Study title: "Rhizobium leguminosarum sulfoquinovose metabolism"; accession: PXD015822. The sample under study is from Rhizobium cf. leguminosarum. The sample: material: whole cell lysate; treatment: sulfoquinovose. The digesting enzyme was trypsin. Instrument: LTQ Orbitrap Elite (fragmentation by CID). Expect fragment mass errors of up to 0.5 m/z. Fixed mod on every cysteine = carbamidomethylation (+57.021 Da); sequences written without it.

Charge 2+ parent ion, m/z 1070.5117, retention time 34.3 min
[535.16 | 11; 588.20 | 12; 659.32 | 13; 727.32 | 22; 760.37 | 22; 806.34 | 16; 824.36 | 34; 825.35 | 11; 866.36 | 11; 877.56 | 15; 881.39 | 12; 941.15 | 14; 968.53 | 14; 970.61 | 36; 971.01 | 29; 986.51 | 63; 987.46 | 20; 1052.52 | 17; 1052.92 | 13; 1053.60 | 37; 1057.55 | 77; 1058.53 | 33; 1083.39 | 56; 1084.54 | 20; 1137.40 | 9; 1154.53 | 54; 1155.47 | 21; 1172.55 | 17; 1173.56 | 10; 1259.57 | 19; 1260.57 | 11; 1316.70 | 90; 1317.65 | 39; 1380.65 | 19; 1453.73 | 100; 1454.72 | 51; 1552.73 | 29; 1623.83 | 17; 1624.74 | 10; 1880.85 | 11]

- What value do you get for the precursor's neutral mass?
  (m/z − 1.00728) × 2 = 2139.009 Da.

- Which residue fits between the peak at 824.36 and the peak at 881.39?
  The gap comes to 57.03. The residue that fits is glycine (G), residue mass 57.02.

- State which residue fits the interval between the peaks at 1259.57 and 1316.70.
  The distance between the peaks is 57.13, which fits the residue mass of glycine (G), 57.02.

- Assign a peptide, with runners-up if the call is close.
  SIGENSVHGSDAPETAAQEIK (99%)

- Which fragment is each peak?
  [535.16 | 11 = n/a; 588.20 | 12 = b6 or y5; 659.32 | 13 = y6; 727.32 | 22 = y14²⁺; 760.37 | 22 = y7; 806.34 | 16 = b8-H2O; 824.36 | 34 = b8; 825.35 | 11 = b8 13C; 866.36 | 11 = n/a; 877.56 | 15 = y17²⁺; 881.39 | 12 = b9; 941.15 | 14 = b19²⁺; 968.53 | 14 = b10 or y9-H2O; 970.61 | 36 = y19²⁺; 971.01 | 29 = n/a; 986.51 | 63 = y9; 987.46 | 20 = y9 13C; 1052.52 | 17 = n/a; 1052.92 | 13 = n/a; 1053.60 | 37 = n/a; 1057.55 | 77 = y10; 1058.53 | 33 = y10 13C; 1083.39 | 56 = b11; 1084.54 | 20 = b11 13C; 1137.40 | 9 = b12-NH3; 1154.53 | 54 = b12; 1155.47 | 21 = b12 13C; 1172.55 | 17 = y11; 1173.56 | 10 = y11 13C; 1259.57 | 19 = y12; 1260.57 | 11 = y12 13C; 1316.70 | 90 = y13; 1317.65 | 39 = y13 13C; 1380.65 | 19 = b14; 1453.73 | 100 = y14; 1454.72 | 51 = y14 13C; 1552.73 | 29 = y15 or b16; 1623.83 | 17 = b17; 1624.74 | 10 = b17 13C; 1880.85 | 11 = b19]

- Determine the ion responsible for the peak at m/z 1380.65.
  That peak, m/z 1380.65, is b14: the first 14 residues (SIGENSVHGSDAPE), charge 1+.

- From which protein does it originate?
  Nucleoside diphosphate kinase (ndk, B5ZWZ6, Rhizobium leguminosarum), residues 110 to 130; the same sequence is also encoded elsewhere (other genes: 1).